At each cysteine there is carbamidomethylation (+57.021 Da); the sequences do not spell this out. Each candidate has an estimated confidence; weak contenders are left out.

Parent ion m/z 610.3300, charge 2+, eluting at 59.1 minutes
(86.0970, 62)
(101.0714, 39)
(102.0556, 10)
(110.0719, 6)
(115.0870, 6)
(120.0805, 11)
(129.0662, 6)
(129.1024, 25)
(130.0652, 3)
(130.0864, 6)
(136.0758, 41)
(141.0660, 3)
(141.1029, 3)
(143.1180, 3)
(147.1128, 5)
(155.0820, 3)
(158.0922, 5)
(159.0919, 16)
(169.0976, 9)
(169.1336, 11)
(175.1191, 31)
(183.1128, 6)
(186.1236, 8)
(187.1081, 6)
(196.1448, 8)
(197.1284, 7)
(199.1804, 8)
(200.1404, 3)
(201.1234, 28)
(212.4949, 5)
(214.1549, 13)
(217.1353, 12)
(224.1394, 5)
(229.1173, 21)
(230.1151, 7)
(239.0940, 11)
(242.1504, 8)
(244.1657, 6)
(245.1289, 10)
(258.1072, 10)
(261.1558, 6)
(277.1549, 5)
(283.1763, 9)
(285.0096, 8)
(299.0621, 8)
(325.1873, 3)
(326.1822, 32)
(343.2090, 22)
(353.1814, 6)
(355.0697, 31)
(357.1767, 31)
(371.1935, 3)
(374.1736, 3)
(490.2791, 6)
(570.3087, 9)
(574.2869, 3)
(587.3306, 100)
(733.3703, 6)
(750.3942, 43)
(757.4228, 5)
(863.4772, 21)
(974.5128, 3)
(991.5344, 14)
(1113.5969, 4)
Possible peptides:
1. VEQLYPFPAR: firm
Modified residues: none; Molecular formula: C58H86N14O15; Bond coverage: 7 of 9; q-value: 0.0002; Measured neutral mass: 1218.645 Da
Explained peaks:
m/z 86.0970: immonium L/I
m/z 101.0714: immonium Q
m/z 102.0556: immonium E
m/z 120.0805: immonium F
m/z 136.0758: immonium Y
m/z 141.1029: int(PA-28)
m/z 158.0922: y_1-17
m/z 169.0976: int(PA)
m/z 175.1191: y_1
m/z 201.1234: a_2
m/z 214.1549: int(QL-28)
m/z 217.1353: int(PF-28)
m/z 229.1173: b_2
m/z 230.1151: int(EQ-28)
m/z 242.1504: int(QL)
m/z 245.1289: int(PF)
m/z 258.1072: int(EQ)
m/z 277.1549: int(LY)
m/z 326.1822: y_3-17
m/z 343.2090: y_3
m/z 353.1814: int(EQL-18)
m/z 357.1767: b_3
m/z 371.1935: int(EQL)
m/z 490.2791: y_4
m/z 570.3087: y_5-17
m/z 587.3306: y_5
m/z 733.3703: y_6-17
m/z 750.3942: y_6
m/z 863.4772: y_7
m/z 991.5344: y_8

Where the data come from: Sample: Hyphomicrobium sp. MC8b. Enzyme: trypsin. The peptides were measured on Q Exactive HF.